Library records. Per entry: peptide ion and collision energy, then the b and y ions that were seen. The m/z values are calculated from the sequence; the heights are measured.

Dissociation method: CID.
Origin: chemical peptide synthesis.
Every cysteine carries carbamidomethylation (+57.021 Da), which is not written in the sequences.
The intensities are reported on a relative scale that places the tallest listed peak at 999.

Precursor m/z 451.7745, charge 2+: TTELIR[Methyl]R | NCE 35
175.119;909 "y1",
203.103;220 "b2",
286.206;999 "y4^2",
332.145;150 "b3",
345.236;180 "y2",
350.727;280 "y5^2",
364.719;30 "b6^2",
401.251;330 "y6^2",
445.229;70 "b4",
458.320;100 "y3",
558.313;110 "b5",
571.404;120 "y4",
700.446;170 "y5",
728.430;779 "b6"

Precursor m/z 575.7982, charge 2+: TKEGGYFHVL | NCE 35
230.150;150 "b2",
231.170;60 "y2",
237.121;20 "b5^2",
359.193;120 "b3",
368.229;70 "y3",
392.187;10 "b7^2",
416.214;30 "b4",
461.227;689 "y8^2",
473.235;40 "b5",
510.251;999 "b9^2",
515.298;90 "y4",
525.274;120 "y9^2",
636.299;70 "b6",
678.361;40 "y5",
735.382;80 "y6",
783.367;90 "b7",
792.404;320 "y7",
920.426;240 "b8",
921.446;719 "y8",
1019.495;20 "b9"

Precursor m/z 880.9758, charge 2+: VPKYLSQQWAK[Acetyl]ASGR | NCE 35
319.172;90 "y3",
325.223;70 "b3",
390.210;190 "y4",
488.287;190 "b4",
560.315;250 "y5",
565.803;10 "b9^2",
580.794;30 "y10^2",
601.371;280 "b5",
631.352;330 "y6",
637.336;20 "y11^2",
686.375;10 "b11^2",
688.403;120 "b6",
718.868;10 "y12^2",
721.893;10 "b12^2",
765.409;20 "b13^2",
782.915;799 "y13^2",
793.920;10 "b14^2",
816.461;290 "b7",
817.432;509 "y7",
831.442;819 "y14^2",
944.520;240 "b8",
945.490;380 "y8",
1073.549;270 "y9",
1130.599;200 "b9",
1160.581;999 "y10",
1201.636;160 "b10",
1273.665;569 "y11",
1371.742;210 "b11",
1436.728;529 "y12",
1442.779;150 "b12",
1529.811;100 "b13",
1564.823;110 "y13",
1586.833;10 "b14"

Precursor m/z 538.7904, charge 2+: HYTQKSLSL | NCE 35
219.134;70 "y2",
274.176;10 "y5^2",
301.130;340 "b2",
329.669;20 "b5^2",
332.218;20 "y3",
373.185;30 "b6^2",
402.177;30 "b3",
419.250;40 "y4",
429.727;130 "b7^2",
470.261;20 "y8^2",
473.243;350 "b8^2",
530.236;999 "b4",
547.345;50 "y5",
658.331;90 "b5",
675.404;40 "y6",
745.363;40 "b6",
776.451;340 "y7",
858.447;60 "b7",
939.515;130 "y8",
945.479;100 "b8"

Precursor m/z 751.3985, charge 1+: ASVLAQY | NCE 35
258.145;40 "b3",
310.140;210 "y2",
371.229;150 "b4",
381.177;140 "y3",
442.266;490 "b5",
494.261;170 "y4",
570.325;999 "b6",
593.329;110 "y5"

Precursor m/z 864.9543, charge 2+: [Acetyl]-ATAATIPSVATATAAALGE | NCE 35
286.140;40 "b3",
318.166;40 "y3",
357.177;70 "b4",
389.203;30 "y4",
458.225;90 "b5",
460.240;20 "y5",
531.277;50 "y6",
571.309;310 "b6",
632.325;50 "y7",
668.361;20 "b7",
703.362;30 "y8",
755.393;50 "b8",
804.410;100 "y9",
875.447;20 "y10",
925.499;40 "b10",
1026.547;20 "b11",
1061.547;20 "y12",
1097.584;30 "b12",
1158.600;999 "y13",
1198.631;30 "b13",
1269.668;30 "b14",
1271.684;50 "y14",
1340.706;60 "b15",
1372.732;20 "y15",
1411.743;110 "b16",
1524.827;90 "b17",
1581.848;20 "b18"

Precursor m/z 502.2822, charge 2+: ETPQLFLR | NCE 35
175.119;210 "y1",
231.098;90 "b2",
288.203;809 "y2",
387.237;999 "y6^2",
435.271;629 "y3",
437.761;170 "y7^2",
456.209;30 "b4",
548.355;230 "y4",
569.293;20 "b5",
676.414;20 "y5",
716.361;30 "b6",
773.467;280 "y6",
829.445;30 "b7"

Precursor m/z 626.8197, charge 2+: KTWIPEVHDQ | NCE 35
230.150;40 "b2",
262.103;40 "y2",
313.687;20 "b5^2",
314.140;10 "y5^2",
362.667;20 "y6^2",
399.162;160 "y3",
416.229;50 "b3",
419.209;20 "y7^2",
496.272;110 "b8^2",
498.231;240 "y4",
512.248;100 "y8^2",
529.313;380 "b4",
553.785;480 "b9^2",
562.772;160 "y9^2",
724.326;999 "y6",
755.409;140 "b6",
837.410;130 "y7",
854.477;130 "b7",
991.536;110 "b8",
1023.489;170 "y8",
1106.563;230 "b9",
1124.537;260 "y9"